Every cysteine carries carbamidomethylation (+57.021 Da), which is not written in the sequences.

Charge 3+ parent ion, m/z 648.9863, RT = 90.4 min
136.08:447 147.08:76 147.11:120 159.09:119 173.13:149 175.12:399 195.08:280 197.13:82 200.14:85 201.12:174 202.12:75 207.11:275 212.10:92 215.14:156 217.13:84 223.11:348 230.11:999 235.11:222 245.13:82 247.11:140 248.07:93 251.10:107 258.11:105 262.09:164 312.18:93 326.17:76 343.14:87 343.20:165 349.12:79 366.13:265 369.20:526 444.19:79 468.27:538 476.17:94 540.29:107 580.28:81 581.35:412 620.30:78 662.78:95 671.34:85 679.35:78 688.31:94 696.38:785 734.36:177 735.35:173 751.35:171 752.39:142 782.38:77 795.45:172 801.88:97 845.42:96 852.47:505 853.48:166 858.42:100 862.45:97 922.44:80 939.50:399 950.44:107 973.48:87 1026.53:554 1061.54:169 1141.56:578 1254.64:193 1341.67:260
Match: TQLTCSLN[+0.9840]SSGVDIVGHR, 99%
PTMs: deamidation on N8
Calculated monoisotopic mass: 1943.9371 Da
Error: -0.0 ppm
Bond coverage: 16 of 17
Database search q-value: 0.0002
Protein: Basigin (Bsg, P18572)
Protein's organism: Mus musculus
Neutral mass: 1943.937 Da
Order not fixed by the main ion series: T1-Q2
Labelled peaks: 175.12 = y1, 312.18 = y2, 369.20 = y3, 468.27 = y4, 581.35 = y5, 696.38 = y6, 795.45 = y7, 852.47 = y8, 939.50 = y9, 1026.53 = y10, 1141.56 = y11, 1254.64 = y12, 1341.67 = y13, 671.34 = y13^2+, 751.35 = y14^2+, 801.88 = y15^2+, 858.42 = y16^2+, 230.11 = b2, 343.20 = b3, 679.35 = y6-NH3, 212.10 = b2-H2O, 326.17 = b3-NH3, 202.12 = a2, 173.13 = int(SL-CO), 197.13 = int(LT-H2O), 201.12 = int(SL), 215.14 = int(LT), 248.07 = int(CS), 262.09 = int(TC), 349.12 = int(TCS)

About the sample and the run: Sample organism: Mus musculus. The sample: genotype: wild type. Digestion enzyme: trypsin. Spectra were recorded on Q Exactive Plus using HCD fragmentation.